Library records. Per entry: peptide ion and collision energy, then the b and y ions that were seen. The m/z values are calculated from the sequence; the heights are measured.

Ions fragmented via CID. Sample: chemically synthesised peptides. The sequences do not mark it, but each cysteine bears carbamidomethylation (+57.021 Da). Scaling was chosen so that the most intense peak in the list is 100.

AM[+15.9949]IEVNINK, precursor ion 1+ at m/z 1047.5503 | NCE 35
m=332.164;h=5 b3, m=374.240;h=9 y3, m=461.206;h=18 b4, m=488.283;h=74 y4,
m=560.275;h=27 b5, m=587.351;h=78 y5, m=674.318;h=39 b6, m=716.394;h=33 y6,
m=787.402;h=100 b7, m=829.478;h=28 y7, m=901.445;h=24 b8, m=976.513;h=1 y8

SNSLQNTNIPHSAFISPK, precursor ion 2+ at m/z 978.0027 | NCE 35
m=289.114;h=1 b3, m=331.198;h=21 y3, m=402.198;h=7 b4, m=444.282;h=14 y4,
m=492.269;h=3 y9^2+, m=530.257;h=8 b5, m=591.350;h=31 y5, m=644.300;h=6 b6,
m=647.313;h=1 b12^2+, m=656.356;h=4 y12^2+, m=662.387;h=22 y6, m=682.831;h=3 b13^2+,
m=713.378;h=11 y13^2+, m=745.348;h=7 b7, m=749.419;h=29 y7, m=756.365;h=5 b14^2+,
m=777.407;h=23 y14^2+, m=833.949;h=13 y15^2+, m=856.424;h=12 b16^2+, m=859.390;h=7 b8,
m=877.465;h=39 y16^2+, m=886.478;h=14 y8, m=904.950;h=7 b17^2+, m=934.487;h=14 y17^2+,
m=983.531;h=100 y9, m=1069.527;h=1 b10, m=1096.615;h=37 y10, m=1206.586;h=16 b11,
m=1210.658;h=36 y11, m=1293.618;h=18 b12, m=1311.706;h=35 y12, m=1364.655;h=24 b13,
m=1425.749;h=47 y13, m=1511.724;h=11 b14, m=1553.807;h=13 y14, m=1624.808;h=45 b15,
m=1666.891;h=1 y15, m=1711.840;h=21 b16, m=1753.923;h=1 y16

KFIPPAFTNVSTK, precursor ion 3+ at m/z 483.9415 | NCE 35
m=138.589;h=1 b2^2+, m=147.113;h=1 y1, m=195.131;h=1 b3^2+, m=217.634;h=1 y4^2+,
m=243.657;h=7 b4^2+, m=248.160;h=6 y2, m=274.656;h=2 y5^2+, m=276.171;h=2 b2,
m=292.184;h=61 b5^2+, m=325.179;h=24 y6^2+, m=327.702;h=41 b6^2+, m=335.193;h=21 y3,
m=389.255;h=68 b3, m=398.714;h=97 y7^2+, m=401.237;h=41 b7^2+, m=434.232;h=19 y8^2+,
m=434.261;h=19 y4, m=451.760;h=40 b8^2+, m=486.307;h=13 b4, m=508.782;h=6 b9^2+,
m=531.285;h=37 y10^2+, m=548.304;h=39 y5, m=558.316;h=44 b10^2+, m=583.360;h=1 b5,
m=601.832;h=16 b11^2+, m=649.352;h=73 y6, m=652.356;h=27 b12^2+, m=654.397;h=100 b6,
m=661.361;h=4 y12^2+, m=796.420;h=38 y7, m=801.466;h=14 b7, m=867.457;h=8 y8,
m=902.513;h=1 b8, m=964.510;h=1 y9, m=1016.556;h=1 b9, m=1061.563;h=1 y10